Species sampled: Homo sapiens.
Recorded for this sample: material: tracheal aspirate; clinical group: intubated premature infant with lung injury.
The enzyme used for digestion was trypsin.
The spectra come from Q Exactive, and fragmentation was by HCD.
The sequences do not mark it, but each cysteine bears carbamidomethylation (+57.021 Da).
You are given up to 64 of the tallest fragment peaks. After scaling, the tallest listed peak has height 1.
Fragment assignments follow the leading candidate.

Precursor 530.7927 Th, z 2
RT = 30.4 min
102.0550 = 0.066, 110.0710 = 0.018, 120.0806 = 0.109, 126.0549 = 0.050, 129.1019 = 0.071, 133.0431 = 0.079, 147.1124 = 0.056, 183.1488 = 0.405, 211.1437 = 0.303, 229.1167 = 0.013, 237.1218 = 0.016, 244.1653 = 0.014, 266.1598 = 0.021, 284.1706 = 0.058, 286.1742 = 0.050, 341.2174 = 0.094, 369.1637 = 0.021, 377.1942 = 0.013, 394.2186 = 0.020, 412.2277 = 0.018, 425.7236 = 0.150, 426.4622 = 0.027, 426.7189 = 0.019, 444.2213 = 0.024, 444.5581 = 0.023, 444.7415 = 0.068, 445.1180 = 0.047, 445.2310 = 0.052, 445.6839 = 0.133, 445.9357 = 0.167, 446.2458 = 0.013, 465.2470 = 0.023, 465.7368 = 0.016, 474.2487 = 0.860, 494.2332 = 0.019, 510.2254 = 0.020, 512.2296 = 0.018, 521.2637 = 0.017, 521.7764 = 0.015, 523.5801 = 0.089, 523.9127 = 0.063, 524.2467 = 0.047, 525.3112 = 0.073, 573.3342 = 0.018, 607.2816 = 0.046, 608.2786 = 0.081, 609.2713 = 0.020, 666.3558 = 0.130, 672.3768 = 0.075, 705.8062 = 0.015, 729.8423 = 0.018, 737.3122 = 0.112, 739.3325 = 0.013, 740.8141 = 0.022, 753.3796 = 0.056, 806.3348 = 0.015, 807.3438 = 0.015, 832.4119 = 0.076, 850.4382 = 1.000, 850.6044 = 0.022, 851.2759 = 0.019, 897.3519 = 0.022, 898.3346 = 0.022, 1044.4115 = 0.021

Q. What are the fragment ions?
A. 147.11 (y1 +K) | 244.17 (y2 +P) | 341.22 (y3 +P) | 666.36 (y6 +PNN) | 753.38 (y7 +S) | 377.19 (y7^2+) | 850.44 (y8 +P) | 425.72 (y8^2+) | 474.25 (y9^2+ +P) | 211.14 (b2 +LP) | 129.10 (y1-H2O) | 465.25 (y9-H2O^2+) | 465.74 (y9-NH3^2+) | 183.15 (a2) | 510.23 (int. PSPNN) | 607.28 (int. PPSPNN)

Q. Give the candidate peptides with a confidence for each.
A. LPPSPNNPPK
Probability: 99%
Not ruled out: none found

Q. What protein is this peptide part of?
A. Mucin-7 (MUC7, Q8TAX7), residues 74 to 83.

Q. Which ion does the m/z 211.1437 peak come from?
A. Peak m/z 211.1437 -> b2: the first 2 residues (LP), charge 1+.

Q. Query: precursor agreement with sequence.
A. Theoretical m/z 530.7929; mass error -0.4 ppm.